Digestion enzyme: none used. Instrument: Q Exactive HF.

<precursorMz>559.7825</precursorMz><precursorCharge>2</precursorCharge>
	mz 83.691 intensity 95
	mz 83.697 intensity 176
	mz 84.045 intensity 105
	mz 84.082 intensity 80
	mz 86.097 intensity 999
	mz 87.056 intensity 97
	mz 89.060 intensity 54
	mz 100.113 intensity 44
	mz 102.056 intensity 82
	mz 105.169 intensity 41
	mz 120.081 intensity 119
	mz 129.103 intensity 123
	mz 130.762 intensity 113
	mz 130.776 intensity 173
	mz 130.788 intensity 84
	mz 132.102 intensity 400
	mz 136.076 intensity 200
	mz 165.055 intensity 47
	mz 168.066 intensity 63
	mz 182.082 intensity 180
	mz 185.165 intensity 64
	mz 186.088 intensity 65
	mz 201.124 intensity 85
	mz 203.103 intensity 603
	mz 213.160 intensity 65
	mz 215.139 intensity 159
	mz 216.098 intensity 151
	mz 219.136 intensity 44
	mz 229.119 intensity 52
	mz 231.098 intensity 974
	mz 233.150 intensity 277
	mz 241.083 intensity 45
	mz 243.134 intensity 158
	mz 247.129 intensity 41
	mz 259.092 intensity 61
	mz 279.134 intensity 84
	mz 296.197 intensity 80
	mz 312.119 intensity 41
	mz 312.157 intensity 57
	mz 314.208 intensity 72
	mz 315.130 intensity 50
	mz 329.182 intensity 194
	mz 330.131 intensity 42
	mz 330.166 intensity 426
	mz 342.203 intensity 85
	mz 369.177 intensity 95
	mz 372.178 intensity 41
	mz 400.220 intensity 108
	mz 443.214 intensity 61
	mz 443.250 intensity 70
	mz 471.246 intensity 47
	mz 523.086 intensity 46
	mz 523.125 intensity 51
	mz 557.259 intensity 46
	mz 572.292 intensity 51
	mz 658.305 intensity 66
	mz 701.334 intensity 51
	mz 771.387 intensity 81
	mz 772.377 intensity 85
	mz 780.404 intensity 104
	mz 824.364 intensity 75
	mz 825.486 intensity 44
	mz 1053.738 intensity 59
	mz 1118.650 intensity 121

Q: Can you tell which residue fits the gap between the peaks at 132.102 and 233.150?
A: Between the peaks lies a gap of 101.048, matching threonine (T), for which the residue mass is 101.048.

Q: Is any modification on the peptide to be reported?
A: No.

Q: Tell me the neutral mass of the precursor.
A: It comes to 1117.550 Da, via (m/z − 1.00728) × 2.

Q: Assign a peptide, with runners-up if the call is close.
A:
- TEVLEEANTL	very high, 99%

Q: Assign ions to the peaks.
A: 132.102 -> y1+ | 233.150 -> y2+ | 231.098 -> b2+ | 330.166 -> b3+ | 443.250 -> b4+ | 572.292 -> b5+ | 701.334 -> b6+ | 772.377 -> b7+ | 215.139 -> y2-H2O+ | 329.182 -> y3-H2O+ | 400.220 -> y4-H2O+ | 658.305 -> y6-H2O+ | 771.387 -> y7-H2O+ | 312.157 -> b3-H2O+ | 203.103 -> a2+ | 185.165 -> int. VL-CO | 186.088 -> int. AN | 201.124 -> int. EV-CO | 213.160 -> int. VL | 216.098 -> int. NT | 229.119 -> int. EV | 241.083 -> int. EE-H2O | 243.134 -> int. LE | 259.092 -> int. EE | 312.119 -> int. EEA-H2O | 315.130 -> int. EAN | 330.131 -> int. EEA | 342.203 -> int. EVL | 372.178 -> int. LEE | 443.214 -> int. LEEA | 471.246 -> int. EVLE | 84.045 -> imm(E-H2O) | 86.097 -> imm(L/I) | 87.056 -> imm(N) | 102.056 -> imm(E)

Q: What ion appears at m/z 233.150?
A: The peak at m/z 233.150 is assigned to y2+, which represents the last 2 residues (TL), charge 1+.